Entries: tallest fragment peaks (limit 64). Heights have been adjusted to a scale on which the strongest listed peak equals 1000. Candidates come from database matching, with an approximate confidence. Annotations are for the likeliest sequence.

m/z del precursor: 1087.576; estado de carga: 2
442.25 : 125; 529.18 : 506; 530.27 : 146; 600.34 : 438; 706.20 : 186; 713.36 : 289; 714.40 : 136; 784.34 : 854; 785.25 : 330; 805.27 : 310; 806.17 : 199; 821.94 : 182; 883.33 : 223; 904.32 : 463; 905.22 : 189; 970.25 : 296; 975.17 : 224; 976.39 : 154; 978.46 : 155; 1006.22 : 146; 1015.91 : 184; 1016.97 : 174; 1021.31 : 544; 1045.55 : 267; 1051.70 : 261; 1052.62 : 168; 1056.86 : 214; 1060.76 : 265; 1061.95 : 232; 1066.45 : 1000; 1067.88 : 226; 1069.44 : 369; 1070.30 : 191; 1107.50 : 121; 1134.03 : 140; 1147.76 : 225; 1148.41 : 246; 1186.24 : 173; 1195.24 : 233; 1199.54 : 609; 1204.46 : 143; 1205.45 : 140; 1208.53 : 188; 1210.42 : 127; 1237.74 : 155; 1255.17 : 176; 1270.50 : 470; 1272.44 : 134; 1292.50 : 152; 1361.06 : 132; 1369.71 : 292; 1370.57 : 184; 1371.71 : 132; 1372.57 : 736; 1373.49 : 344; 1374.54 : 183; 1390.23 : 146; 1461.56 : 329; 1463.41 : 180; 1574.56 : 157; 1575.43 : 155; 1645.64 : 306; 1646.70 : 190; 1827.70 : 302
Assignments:
  442.25 y4
  529.18 y5
  713.36 y7
  784.34 y8
  883.33 y9
  1199.54 y13
  1270.50 y14
  1369.71 y15
  1015.91 y21^2
  706.20 b6
  805.27 b7
  904.32 b8
  1204.46 b12
  1461.56 b15
  1574.56 b16
  1645.64 b17
  1372.57 b14-H2O
  600.34 y6 or y13^2
  530.27 y5 isotope
  714.40 y7 isotope
  785.25 y8 isotope
  806.17 b7 isotope
  905.22 b8 isotope
  1370.57 y15 isotope
  1373.49 b14-H2O isotope
  1575.43 b16 isotope
  1646.70 b17 isotope
Rank 1: [Carbamidomethyl]-SFVVTDVVADGGSVALASLGPR
Reliability: 0.85
Cleavages seen: 12 of 21 | Measured neutral mass: 2173.137 Da | Residues the ladder does not order: F2-D6, D10-G12, L19-R22

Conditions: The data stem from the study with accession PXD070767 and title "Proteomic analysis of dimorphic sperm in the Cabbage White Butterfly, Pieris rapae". Biological source: Pieris rapae rapae. Experimental condition: health: wild-caught adult male. Proteolysis was carried out with trypsin. Spectra from Orbitrap Fusion Lumos, fragmentation method CID. Expect fragment mass errors of up to 0.5 m/z.